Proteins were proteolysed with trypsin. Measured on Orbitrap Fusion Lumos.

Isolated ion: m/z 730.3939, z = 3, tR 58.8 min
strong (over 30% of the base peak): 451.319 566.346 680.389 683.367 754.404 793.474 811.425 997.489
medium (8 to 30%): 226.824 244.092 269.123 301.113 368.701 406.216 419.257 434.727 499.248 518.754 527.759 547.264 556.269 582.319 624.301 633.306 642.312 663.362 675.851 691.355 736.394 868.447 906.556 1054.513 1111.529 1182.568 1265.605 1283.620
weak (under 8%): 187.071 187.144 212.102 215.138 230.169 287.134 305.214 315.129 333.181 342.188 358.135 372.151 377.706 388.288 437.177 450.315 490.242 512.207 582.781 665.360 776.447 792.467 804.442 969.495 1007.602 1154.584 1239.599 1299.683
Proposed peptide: [TMTpro]-NYTAGGEGGATLINDK[TMTpro]
Confidence: confident
Modifications: a TMTpro tag on the N-terminus and a TMTpro tag on K16 | Formula: C82[13C]14H155N21[15N]4O32 | Intensity explained: 68% | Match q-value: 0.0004
Ion assignments: [(187.071, "int. GE"), (187.144, "int. TL-CO"), (215.138, "int. TL"), (244.092, "int. GGE"), (287.134, "int. TAGG"), (301.113, "int. GGEG"), (305.214, "whole tag"), (315.129, "int. AGGE"), (419.257, "b1+"), (451.319, "y1+"), (566.346, "y2+"), (582.319, "b2+"), (663.362, "y3-NH3+"), (665.360, "b3-H2O+"), (680.389, "y3+"), (683.367, "b3+"), (736.394, "b4-H2O+"), (754.404, "b4+"), (776.447, "y4-NH3+"), (793.474, "y4+"), (811.425, "b5+"), (868.447, "b6+"), (906.556, "y5+"), (969.495, "a7+"), (997.489, "b7+"), (1007.602, "y6+"), (1054.513, "b8+"), (1111.529, "b9+"), (1182.568, "b10+"), (1265.605, "b11-H2O+"), (1283.620, "b11+")]